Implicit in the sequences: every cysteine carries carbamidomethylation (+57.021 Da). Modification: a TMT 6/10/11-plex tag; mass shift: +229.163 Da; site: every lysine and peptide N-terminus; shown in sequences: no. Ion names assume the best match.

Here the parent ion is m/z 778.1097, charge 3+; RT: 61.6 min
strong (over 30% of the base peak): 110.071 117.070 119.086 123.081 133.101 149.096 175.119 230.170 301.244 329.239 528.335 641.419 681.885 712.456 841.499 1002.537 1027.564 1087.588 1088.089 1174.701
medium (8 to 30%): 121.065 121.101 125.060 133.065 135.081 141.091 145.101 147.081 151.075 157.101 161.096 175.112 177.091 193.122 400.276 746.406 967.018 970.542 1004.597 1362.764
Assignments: 175.119 [y1] | 1004.597 [y6] | 1174.701 [y8] | 1362.764 [y10] | 681.885 [y10^2] | 746.406 [y11^2] | 967.018 [y16^2] | 1002.537 [y17^2] | 329.239 [b1] | 400.276 [b2] | 528.335 [b4] | 641.419 [b5] | 712.456 [b6] | 841.499 [b7] | 970.542 [b8] | 1027.564 [b9] | 301.244 [a1] | 230.170 [intact tag]
Matches:
1. VAGALAEEGMGLEEITKR (99%)
Mods: only the fixed ones; Chemical formula: C95[13C]8H176N24[15N]2O32S; Calculated monoisotopic mass: 2331.2874 Da; Explained intensity: 51%; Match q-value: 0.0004; Organism: Mus musculus; Measured neutral mass: 2331.307 Da; Residues whose order the peaks leave open: G3-A4, G11-L12, E13-K17

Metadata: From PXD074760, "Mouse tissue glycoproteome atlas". The sample originates from Mus musculus. Recorded for this sample: strain: C57BL/6N; material: small intestine; extract: glycopeptide enriched (ZIC-HILIC); sex: 5 male and 5 female mice plus pooled reference in one TMT set. Proteins were cut into peptides with trypsin. For these measurements the instrument was Orbitrap Exploris 240 and fragmentation was done by HCD.